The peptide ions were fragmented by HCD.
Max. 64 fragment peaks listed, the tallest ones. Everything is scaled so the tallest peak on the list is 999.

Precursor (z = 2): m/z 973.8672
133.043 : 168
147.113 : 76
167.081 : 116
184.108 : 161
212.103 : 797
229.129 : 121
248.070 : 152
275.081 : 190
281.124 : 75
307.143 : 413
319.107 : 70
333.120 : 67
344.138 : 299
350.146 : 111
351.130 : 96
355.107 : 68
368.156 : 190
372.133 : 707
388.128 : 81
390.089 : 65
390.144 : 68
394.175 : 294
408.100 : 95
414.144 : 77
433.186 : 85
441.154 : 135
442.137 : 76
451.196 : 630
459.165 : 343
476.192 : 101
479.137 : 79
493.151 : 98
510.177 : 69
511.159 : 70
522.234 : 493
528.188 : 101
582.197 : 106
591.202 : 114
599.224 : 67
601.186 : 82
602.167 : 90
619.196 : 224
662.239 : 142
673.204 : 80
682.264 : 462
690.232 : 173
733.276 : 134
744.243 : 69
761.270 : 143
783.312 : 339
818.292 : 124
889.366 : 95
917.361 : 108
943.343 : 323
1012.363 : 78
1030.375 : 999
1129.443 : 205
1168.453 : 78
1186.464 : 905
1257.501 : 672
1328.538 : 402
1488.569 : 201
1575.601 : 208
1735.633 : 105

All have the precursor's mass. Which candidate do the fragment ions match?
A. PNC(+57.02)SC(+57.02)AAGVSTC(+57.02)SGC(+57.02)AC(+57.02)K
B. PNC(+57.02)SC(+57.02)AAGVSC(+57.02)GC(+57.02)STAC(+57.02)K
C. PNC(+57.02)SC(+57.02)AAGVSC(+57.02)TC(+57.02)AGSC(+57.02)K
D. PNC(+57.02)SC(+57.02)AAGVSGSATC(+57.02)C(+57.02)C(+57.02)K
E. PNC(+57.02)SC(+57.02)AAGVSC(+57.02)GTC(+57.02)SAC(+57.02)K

It's C: PNC(+57.02)SC(+57.02)AAGVSC(+57.02)TC(+57.02)AGSC(+57.02)K.

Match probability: 0.99
What each peak is:
* 133.04 = imm(C(cam))
* 147.11 = y1
* 184.11 = a2
* 212.10 = b2
* 248.07 = internal C(+57.02)S
* 275.08 = internal NC(+57.02)
* 307.14 = y2
* 319.11 = internal SC(+57.02)A
* 333.12 = internal TC(+57.02)A
* 344.14 = a3
* 355.11 = b3-NH3
* 372.13 = b3
* 390.09 = internal C(+57.02)SC(+57.02)-H2O
* 390.14 = internal SC(+57.02)AA
* 394.18 = y3
* 408.10 = internal C(+57.02)SC(+57.02)
* 433.19 = y4-H2O
* 441.15 = b4-H2O
* 442.14 = b4-NH3
* 451.20 = y4
* 459.17 = b4
* 479.14 = internal C(+57.02)SC(+57.02)A
* 493.15 = internal C(+57.02)TC(+57.02)A
* 522.23 = y5
* 591.20 = a5
* 601.19 = b5-H2O
* 602.17 = b5-NH3
* 619.20 = b5
* 662.24 = a6
* 673.20 = b6-NH3
* 682.26 = y6
* 690.23 = b6
* 733.28 = a7
* 744.24 = b7-NH3
* 761.27 = b7
* 783.31 = y7
* 818.29 = b8
* 889.37 = a9
* 917.36 = b9
* 943.34 = y8
* 1012.36 = y9-H2O
* 1030.38 = y9
* 1129.44 = y10
* 1168.45 = y11-H2O
* 1186.46 = y11
* 1257.50 = y12
* 1328.54 = y13
* 1488.57 = y14
* 1575.60 = y15
* 1735.63 = y16